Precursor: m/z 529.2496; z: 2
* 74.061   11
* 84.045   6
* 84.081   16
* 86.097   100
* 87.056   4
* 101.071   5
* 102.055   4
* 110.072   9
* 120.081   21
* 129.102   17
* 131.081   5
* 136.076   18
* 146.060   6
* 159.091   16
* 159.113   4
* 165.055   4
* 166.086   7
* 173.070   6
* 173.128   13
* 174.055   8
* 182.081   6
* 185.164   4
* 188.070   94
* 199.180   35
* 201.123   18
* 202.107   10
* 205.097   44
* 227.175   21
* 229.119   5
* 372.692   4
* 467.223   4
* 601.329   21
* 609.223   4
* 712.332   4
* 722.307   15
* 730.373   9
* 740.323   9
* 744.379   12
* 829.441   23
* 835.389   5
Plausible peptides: {"ISHEDGTLW": "99%"}
PTMs: none | Formula: C47H68N12O16 | Theoretical neutral mass: 1056.4876 Da | Error: -2.8 ppm | Bonds covered: 4 of 8 | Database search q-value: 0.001 | From protein: Nucleoporin NUP188 (NUP188, Q5SRE5) | Protein positions: 486-494 | Organism: Homo sapiens | Neutral mass: 1056.485 Da | Stretches of unproven order: I1-S2, H3-E4, D5-T7
Fragment annotation:
74.061  immonium T
84.045  immonium E-H2O
86.097  immonium L/I
102.055  immonium E
110.072  immonium H
159.091  immonium W
173.128  a2
201.123  b2
205.097  y1
467.223  b4
712.332  a7
722.307  b7-H2O
740.323  b7
835.389  b8-H2O

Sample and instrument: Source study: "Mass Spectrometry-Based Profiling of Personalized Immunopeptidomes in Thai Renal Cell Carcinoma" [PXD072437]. In terms of species, the sample is from Homo sapiens. Which protease was used? None; the peptides were measured undigested. Data were collected on Q Exactive HF.